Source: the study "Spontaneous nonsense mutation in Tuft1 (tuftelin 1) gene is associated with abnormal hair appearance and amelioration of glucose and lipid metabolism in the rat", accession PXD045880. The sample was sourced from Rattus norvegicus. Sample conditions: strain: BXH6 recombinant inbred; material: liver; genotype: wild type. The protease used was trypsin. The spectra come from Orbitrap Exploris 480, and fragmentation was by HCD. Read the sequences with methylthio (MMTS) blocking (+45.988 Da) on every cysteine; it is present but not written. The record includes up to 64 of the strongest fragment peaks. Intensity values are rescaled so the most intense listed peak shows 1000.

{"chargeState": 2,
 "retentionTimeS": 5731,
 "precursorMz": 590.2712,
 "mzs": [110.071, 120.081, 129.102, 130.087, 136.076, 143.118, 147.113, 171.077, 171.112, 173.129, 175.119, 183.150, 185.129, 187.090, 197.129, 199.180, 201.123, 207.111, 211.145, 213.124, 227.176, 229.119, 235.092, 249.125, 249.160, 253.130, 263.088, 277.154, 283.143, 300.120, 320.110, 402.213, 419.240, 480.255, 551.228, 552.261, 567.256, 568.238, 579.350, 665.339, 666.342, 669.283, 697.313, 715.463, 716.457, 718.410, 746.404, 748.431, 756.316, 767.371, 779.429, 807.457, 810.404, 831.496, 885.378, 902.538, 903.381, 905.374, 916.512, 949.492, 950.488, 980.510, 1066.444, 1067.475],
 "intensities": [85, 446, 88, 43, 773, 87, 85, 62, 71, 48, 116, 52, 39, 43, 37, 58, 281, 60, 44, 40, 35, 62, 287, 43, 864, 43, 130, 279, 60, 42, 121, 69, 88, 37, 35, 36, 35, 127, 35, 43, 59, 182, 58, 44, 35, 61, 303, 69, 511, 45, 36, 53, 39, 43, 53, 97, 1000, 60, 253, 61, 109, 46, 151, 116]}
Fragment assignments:
y1+ +R: 175.119
y3+ +PF: 419.240
y4+ +C: 568.238
y5+ +T: 669.283
y6+ +S: 756.316
y7+ +F: 903.381
y8+ +Y: 1066.444
b2+ +LY: 277.154
y3-NH3+: 402.213
y7-H2O+: 885.378
a2+: 249.160
immonium F: 120.081
immonium Y: 136.076
Candidate: LYFSTCPFR
Est. probability: 0.99
Also possible: none in contention
Chemical formula: C55H78N12O13S2 | Calculated monoisotopic mass: 1178.5253 Da | Explained intensity: 55% | Backbone bonds with an ion: 7 of 8 | Species: Rattus norvegicus | Precursor neutral mass: 1178.528 Da | Stretches of unproven order: P7-F8